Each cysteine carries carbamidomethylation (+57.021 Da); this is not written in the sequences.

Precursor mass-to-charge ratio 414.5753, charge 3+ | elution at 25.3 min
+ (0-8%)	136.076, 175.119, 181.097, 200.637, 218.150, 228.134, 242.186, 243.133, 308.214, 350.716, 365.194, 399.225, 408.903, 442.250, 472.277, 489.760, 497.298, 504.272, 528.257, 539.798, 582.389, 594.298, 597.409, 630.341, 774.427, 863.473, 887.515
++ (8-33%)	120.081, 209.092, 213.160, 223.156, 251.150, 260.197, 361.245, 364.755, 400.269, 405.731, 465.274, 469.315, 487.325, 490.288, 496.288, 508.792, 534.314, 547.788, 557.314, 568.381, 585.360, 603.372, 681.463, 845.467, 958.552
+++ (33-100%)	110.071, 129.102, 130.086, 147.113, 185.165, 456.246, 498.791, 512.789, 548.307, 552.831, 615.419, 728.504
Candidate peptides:
1) HLNYLRNLAK [99%]
Error: +0.0 ppm; Intensity explained: 46%; Bonds covered: 8 of 9; Observed mass: 1240.704 Da
Ions assigned:
- imm H, 110.071
- y_1-H2O, 129.102
- y_1-NH3, 130.086
- imm Y, 136.076
- y_1, 147.113
- y_2, 218.150
- a_2, 223.156
- b_2, 251.150
- b_3, 365.194
- b_6 2+, 399.225
- prec-NH3 3+, 408.903
- b_7 2+, 456.246
- y_8 2+, 496.288
- b_8-NH3 2+, 504.272
- b_8 2+, 512.789
- b_4, 528.257
- b_9-NH3 2+, 539.798
- b_9 2+, 548.307
- y_9 2+, 552.831

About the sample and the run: Experimental condition: run type: standard. Spectra were acquired by HCD fragmentation. Source: synthetic peptides.